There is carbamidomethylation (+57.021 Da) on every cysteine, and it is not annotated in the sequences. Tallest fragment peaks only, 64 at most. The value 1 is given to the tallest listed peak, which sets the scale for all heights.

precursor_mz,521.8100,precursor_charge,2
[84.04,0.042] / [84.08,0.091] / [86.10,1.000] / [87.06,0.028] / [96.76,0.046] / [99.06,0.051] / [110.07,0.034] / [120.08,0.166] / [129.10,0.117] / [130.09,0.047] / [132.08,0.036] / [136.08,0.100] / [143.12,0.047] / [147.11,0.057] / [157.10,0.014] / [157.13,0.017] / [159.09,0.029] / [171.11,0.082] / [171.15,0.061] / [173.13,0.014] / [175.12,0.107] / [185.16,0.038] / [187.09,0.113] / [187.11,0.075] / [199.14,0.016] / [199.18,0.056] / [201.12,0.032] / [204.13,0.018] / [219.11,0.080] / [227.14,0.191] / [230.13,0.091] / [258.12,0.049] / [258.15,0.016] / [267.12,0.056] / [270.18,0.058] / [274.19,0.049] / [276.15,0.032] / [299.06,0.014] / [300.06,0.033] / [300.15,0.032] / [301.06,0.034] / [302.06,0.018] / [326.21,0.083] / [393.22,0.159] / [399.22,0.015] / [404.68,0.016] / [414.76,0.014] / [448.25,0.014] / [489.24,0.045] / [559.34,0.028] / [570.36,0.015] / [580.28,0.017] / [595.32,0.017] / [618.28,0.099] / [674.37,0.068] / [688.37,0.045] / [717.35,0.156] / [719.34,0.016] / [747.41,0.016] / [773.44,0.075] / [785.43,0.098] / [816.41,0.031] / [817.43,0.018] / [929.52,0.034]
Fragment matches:
86.10 → immonium L/I
129.10 → y1-18
84.08 → immonium K-17
171.11 → b2
773.44 → y7
674.37 → y6
270.18 → b3
147.11 → y1
130.09 → y1-17
143.12 → a2
84.04 → immonium E-18
929.52 → y9
300.15 → DAL internal
276.15 → y2
559.34 → y5
258.15 → y2-18
399.22 → VDAL internal
Candidate: LGVVDALVEK
Reliability: 99%
Modified residues: none | Calculated monoisotopic mass: 1041.6070 Da | Mass error: -1.5 ppm | Matched intensity: 42% | Bonds covered: 7 of 9 | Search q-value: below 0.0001 | From protein: enoyl-CoA hydratase (TRIADDRAFT_58079, B3S2M5) | Residues: 184-193 | Observed mass: 1041.605 Da | Order not fixed by the main ion series: A6-V8

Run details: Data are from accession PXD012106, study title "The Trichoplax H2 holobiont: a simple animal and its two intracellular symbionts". Taxon: Trichoplax sp. H2. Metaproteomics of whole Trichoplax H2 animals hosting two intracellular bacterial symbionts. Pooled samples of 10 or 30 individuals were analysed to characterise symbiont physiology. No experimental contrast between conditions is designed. Conditions of this sample: material: whole animals. Peptides were generated by digestion with trypsin. Instrument and fragmentation method: Q Exactive, HCD.